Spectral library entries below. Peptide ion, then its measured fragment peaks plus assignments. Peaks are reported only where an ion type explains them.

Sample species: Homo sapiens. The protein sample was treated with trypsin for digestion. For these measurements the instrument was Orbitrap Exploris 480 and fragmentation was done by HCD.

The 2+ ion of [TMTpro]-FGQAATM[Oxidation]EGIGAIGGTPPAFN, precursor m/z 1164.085
120.081 6 Imm-F
141.102 6 int(PA-CO)
167.118 5 int(PP-CO)
169.097 14 int(PA)
171.113 2 int(GI)
195.113 13 int(PP)
219.114 2 int(AF)
263.103 3 y2-NH3
266.150 18 int(PPA)
280.130 10 y2
305.215 4 cleaved tag
316.166 12 int(PAF)
334.107 3 int(M[Oxidation]EG)
413.219 18 int(PPAF)
424.288 6 a1
431.193 8 y4-NH3
448.219 24 y4
452.284 10 b1
509.304 4 b2
528.245 30 y5-NH3
545.272 100 y5
609.370 4 a3
628.310 3 y6-H2O
637.363 19 b3
680.408 3 a4
708.401 21 b4
779.437 22 b5
880.485 14 b6
963.523 2 b7-CH4SO
1092.567 7 b8-CH4SO
1149.588 8 b9-CH4SO
1156.566 4 b8
1213.587 7 b9
1319.692 5 b11-CH4SO
1383.701 2 b11
1390.734 3 b12-CH4SO
Confidence in the match: high

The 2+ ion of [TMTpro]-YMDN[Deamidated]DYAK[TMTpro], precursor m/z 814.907
136.076 39 Imm-Y
305.214 100 cleaved tag
440.283 23 a1
451.320 62 y1
468.278 38 b1
522.357 23 y2
685.419 33 y3
714.345 41 b3
800.448 28 y4
829.374 24 b4
915.468 10 y5
944.395 34 b5
Confidence in the match: high

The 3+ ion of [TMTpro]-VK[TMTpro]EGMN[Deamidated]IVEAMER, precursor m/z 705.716
112.087 8 Imm-R-NH3
158.093 13 y1-NH3
175.119 100 y1
287.135 9 y2-NH3
305.215 62 cleaved tag
376.288 18 a1
404.283 29 b1
483.317 9 b3^2
506.239 54 y4
634.862 46 b6^2
635.276 10 y5
691.405 21 b7^2
734.349 16 y6
740.938 9 b8^2
805.453 11 b9^2
847.433 90 y7
856.436 8 y12^2
962.453 13 y8
1150.523 44 y10
1279.566 21 y11
Confidence in the match: high